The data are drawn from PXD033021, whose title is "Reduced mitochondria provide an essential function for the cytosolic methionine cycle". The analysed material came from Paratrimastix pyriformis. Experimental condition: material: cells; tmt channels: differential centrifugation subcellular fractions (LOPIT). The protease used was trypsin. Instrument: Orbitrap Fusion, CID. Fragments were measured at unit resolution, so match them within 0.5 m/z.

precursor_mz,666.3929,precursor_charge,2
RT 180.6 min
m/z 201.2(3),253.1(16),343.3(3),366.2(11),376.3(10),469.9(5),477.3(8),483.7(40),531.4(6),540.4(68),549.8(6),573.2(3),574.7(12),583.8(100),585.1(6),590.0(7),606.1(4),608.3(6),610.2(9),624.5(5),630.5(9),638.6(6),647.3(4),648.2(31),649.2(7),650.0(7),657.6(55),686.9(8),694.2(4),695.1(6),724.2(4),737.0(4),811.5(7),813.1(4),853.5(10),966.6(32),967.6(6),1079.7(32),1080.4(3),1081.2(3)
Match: (+229.16)-LGPLNEILSF, probability 0.99
Chemical formula: C60[13C]4H103N12[15N]O17; Measured neutral mass: 1330.771 Da; Cleavage: one end was not made by the enzyme; Residues whose order the peaks leave open: G2-L4, S9-F10
Annotated peaks: 253.1 = y2; 343.3 = b1; 366.2 = y3; 608.3 = y5; 610.2 = b4; 657.6 = parent-H2O²⁺; 853.5 = b6; 966.6 = b7; 967.6 = b7 M+1; 1079.7 = b8